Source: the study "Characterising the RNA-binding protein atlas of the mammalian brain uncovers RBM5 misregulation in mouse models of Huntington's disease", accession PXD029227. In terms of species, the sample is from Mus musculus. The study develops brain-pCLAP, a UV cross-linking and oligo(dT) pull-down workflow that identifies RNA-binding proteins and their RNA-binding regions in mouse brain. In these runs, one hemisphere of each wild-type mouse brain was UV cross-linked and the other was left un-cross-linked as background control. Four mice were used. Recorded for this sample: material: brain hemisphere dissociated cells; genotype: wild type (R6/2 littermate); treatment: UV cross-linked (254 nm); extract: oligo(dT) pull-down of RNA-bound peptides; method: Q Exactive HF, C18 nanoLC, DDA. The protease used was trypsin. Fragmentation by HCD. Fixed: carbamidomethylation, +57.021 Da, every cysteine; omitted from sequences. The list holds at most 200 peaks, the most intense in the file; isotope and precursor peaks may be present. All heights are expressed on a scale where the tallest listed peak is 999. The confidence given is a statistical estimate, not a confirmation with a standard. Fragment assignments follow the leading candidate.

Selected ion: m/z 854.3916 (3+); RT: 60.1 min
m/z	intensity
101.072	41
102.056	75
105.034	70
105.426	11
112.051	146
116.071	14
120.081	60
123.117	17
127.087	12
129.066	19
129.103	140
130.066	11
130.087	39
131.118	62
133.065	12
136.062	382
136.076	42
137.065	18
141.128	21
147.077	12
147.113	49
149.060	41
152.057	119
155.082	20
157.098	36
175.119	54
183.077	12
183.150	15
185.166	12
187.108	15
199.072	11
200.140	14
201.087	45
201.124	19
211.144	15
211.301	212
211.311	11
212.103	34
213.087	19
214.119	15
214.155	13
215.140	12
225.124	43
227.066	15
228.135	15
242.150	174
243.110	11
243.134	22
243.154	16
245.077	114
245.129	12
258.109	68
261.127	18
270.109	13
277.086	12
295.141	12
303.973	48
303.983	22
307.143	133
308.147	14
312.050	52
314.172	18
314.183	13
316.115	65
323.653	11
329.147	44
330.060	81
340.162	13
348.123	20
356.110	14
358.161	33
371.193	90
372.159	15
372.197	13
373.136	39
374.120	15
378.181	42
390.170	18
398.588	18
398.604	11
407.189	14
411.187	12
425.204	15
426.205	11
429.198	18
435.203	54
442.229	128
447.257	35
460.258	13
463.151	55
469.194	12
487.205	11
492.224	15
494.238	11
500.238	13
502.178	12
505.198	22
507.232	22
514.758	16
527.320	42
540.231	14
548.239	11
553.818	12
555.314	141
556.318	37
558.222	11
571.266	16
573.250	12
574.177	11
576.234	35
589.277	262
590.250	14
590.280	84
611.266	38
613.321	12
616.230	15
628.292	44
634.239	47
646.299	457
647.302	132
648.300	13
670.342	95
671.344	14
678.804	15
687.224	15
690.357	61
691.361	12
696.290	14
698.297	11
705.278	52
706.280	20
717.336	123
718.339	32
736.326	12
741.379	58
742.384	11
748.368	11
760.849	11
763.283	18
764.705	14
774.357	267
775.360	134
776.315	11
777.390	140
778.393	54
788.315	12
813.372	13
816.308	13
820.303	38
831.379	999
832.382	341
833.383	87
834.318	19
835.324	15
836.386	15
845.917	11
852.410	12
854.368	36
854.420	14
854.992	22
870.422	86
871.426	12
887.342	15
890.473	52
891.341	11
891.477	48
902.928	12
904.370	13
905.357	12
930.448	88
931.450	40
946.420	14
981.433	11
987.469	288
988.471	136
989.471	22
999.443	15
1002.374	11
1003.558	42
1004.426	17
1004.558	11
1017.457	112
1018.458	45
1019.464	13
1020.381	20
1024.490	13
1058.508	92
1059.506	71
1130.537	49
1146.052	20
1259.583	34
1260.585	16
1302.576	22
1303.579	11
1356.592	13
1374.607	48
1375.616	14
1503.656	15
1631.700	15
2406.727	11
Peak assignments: 101.072 (immonium Q), 102.056 (immonium E), 127.087 (int(GP-CO)), 129.066 (int(AG)), 129.103 (y1-H2O), 130.087 (y1-NH3), 147.113 (y1), 155.082 (int(GP)), 157.098 (int(GV)), 183.077 (int(EA-H2O)), 201.087 (int(EA)), 212.103 (int(GPG)), 214.119 (int(GVG)), 214.155 (a2), 215.140 (int(LE-CO)), 225.124 (b2-NH3), 227.066 (int(ED-H2O)), 228.135 (int(AGV)), 242.150 (b2), 243.110 (int(GGAG)), 243.134 (int(LE)), 243.154 (b2 isotope), 245.077 (int(ED)), 258.109 (int(QE)), 261.127 (int(M(ox)L)), 277.086 (int(EM(ox))), 295.141 (y6++), 307.143 (y2), 308.147 (y2 isotope), 314.172 (int(EAL)), 316.115 (int(DAE)), 323.653 (y7++), 329.147 (int(QEA)), 348.123 (int(AEM(ox))), 356.110 (int(EDE-H2O)), 358.161 (int(LED)), 371.193 (b3), 372.159 (int(EM(ox)L-H2O)), 372.197 (b3 isotope), 373.136 (int(DEAG)), 374.120 (int(EDE)), 378.181 (y3), 390.170 (int(EM(ox)L)), 425.204 (b4-NH3), 429.198 (int(EALD)), 435.203 (y4), 442.229 (b4), 463.151 (int(DAEM(ox))), 487.205 (int(LEDE)), 492.224 (y5), 494.238 (y12++), 505.198 (int(M(ox)LED)), 527.320 (a5), 555.314 (b5), 556.318 (b5 isotope), 589.277 (y6), 590.280 (y6 isotope), 646.299 (y7), 647.302 (y7 isotope), 648.300 (y7 2nd isotope), 670.342 (b6), 671.344 (b6 isotope), 717.336 (y8), 718.339 (y8 isotope), 741.379 (b7), 742.384 (b7 isotope), 774.357 (y9), 775.360 (y9 isotope), 831.379 (y10), 832.382 (y10 isotope), 833.383 (y10 2nd isotope), 852.410 (b8-H2O), 870.422 (b8), 871.426 (b8 isotope), 930.448 (y11), 931.450 (y11 isotope), 946.420 (y20++), 987.469 (y12), 988.471 (y12 isotope), 989.471 (y12 2nd isotope), 999.443 (b9-H2O), 1017.457 (b9), 1018.458 (b9 isotope), 1019.464 (b9 2nd isotope), 1058.508 (y13), 1059.506 (y13 isotope), 1130.537 (b10), 1259.583 (b11), 1260.585 (b11 isotope), 1302.576 (y15), 1303.579 (y15 isotope), 1356.592 (b12-H2O), 1374.607 (b12), 1375.616 (b12 isotope), 1503.656 (b13), 1631.700 (b15)
Shortlist:
#1 LQEALDAEM(ox)LEDEAGVGGAGPGGACK, very high
Modifications: oxidation on M9
Elemental formula: C104H169N29O42S2
Calculated monoisotopic mass: 2560.1421 Da
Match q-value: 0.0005
Measured neutral mass: 2560.153 Da
Residues whose order the peaks leave open: L1-Q2